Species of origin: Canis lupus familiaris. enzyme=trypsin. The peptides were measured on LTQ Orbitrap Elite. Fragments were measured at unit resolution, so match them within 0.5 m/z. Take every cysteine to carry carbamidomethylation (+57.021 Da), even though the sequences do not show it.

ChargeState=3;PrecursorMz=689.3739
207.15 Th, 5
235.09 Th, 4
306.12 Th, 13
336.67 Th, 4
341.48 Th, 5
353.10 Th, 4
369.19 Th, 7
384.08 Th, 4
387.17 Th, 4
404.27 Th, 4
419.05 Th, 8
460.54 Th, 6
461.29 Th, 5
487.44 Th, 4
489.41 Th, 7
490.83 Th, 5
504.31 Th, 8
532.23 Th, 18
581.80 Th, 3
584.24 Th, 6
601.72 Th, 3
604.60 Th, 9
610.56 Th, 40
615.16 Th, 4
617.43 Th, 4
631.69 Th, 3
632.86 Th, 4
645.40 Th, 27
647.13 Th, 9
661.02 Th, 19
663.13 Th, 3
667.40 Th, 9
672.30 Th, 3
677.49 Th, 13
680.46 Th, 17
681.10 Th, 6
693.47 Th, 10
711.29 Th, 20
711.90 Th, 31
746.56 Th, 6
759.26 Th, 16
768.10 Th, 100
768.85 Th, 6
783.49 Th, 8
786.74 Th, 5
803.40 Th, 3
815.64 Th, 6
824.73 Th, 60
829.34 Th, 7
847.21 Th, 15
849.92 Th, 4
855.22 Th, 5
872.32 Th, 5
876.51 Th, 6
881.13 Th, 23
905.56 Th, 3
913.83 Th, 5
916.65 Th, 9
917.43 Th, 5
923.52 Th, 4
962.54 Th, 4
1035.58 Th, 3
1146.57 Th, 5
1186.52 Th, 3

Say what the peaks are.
[(387.17, "y(3) +VLR"), (783.49, "y(7)"), (610.56, "y(12)^2+"), (661.02, "y(13)^2+ +T"), (711.29, "y(14)^2+ +T"), (768.10, "y(15)^2+ +L"), (824.73, "y(16)^2+ +I"), (916.65, "y(18)^2+ +AL"), (235.09, "b(2) +AY"), (306.12, "b(3) +A"), (419.05, "b(4) +L"), (532.23, "b(5) +I"), (645.40, "b(6) +L"), (746.56, "b(7) +T"), (847.21, "b(8) +T"), (1146.57, "b(12)"), (369.19, "y(3)-H2O"), (829.34, "b(8)-H2O"), (207.15, "a(2)"), (759.26, "y(15)-H2O^2+ or y(15)-NH3^2+"), (881.13, "y(17)^2+ or b(18)-H2O^2+")]

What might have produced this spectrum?
AYALILTTGNAGHPSPDVLR
How sure: high, 99%

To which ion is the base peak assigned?
The peak at m/z 768.10 is y(15)^2+: the last 15 residues (LTTGNAGHPSPDVLR), charge 2+.

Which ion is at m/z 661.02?
Ion: y(13)^2+. m/z: 661.02. Corresponds to the last 13 residues (TGNAGHPSPDVLR), charge 2+.